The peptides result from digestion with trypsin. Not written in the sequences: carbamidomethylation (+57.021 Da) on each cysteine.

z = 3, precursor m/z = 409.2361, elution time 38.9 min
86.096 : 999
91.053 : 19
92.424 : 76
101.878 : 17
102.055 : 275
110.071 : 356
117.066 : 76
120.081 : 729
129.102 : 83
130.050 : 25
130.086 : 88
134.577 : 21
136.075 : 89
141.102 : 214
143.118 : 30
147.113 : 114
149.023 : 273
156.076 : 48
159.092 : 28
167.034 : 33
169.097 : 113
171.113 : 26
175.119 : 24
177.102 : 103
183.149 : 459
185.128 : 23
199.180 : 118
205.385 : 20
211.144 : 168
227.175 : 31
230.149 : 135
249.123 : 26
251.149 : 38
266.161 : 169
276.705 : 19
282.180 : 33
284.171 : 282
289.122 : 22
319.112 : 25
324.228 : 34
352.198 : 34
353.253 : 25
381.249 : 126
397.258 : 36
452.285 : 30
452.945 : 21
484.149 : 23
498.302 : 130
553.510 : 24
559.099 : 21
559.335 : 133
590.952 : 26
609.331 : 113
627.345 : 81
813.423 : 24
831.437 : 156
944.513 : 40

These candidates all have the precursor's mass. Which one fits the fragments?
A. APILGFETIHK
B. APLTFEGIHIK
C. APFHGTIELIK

APILGFETIHK, candidate A. Ion matches (b and y): 10 for A, 5 for B and 2 for C.

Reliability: 99%
Peak annotations: 86.096 is imm L/I; 102.055 is imm E; 110.071 is imm H; 120.081 is imm F; 129.102 is y1-H2O; 130.086 is y1-NH3; 141.102 is a2; 143.118 is internal LG-CO; 147.113 is y1; 169.097 is b2; 171.113 is internal LG; 183.149 is internal PI-CO; 199.180 is internal IL-CO; 211.144 is internal PI; 227.175 is internal IL; 251.149 is internal IH; 266.161 is y2-H2O; 282.180 is b3; 284.171 is y2; 324.228 is internal PIL; 352.198 is internal TIH; 381.249 is internal PILG; 397.258 is y3; 452.285 is b5; 498.302 is y4; 609.331 is y5-H2O; 627.345 is y5; 813.423 is y7-H2O; 831.437 is y7; 944.513 is y8